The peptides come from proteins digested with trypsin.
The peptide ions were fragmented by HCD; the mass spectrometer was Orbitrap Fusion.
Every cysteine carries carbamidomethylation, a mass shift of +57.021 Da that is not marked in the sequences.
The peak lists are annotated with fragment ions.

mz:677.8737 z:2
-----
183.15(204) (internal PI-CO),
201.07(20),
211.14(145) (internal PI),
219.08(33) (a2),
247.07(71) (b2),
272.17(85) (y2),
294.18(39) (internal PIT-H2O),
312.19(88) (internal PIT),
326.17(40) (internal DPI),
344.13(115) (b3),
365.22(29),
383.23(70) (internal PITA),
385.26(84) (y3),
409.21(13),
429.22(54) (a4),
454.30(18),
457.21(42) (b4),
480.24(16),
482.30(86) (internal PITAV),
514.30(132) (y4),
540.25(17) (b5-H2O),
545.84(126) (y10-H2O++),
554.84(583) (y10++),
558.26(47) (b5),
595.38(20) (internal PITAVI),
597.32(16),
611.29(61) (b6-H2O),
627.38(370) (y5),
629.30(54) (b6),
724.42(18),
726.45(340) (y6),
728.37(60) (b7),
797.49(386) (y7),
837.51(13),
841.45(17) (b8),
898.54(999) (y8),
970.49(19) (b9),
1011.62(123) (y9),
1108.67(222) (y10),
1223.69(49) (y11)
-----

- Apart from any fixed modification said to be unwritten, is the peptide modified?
  Modifications to report: none.

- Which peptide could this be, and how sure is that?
  - MDPITAVIEIPR (confidence 99%)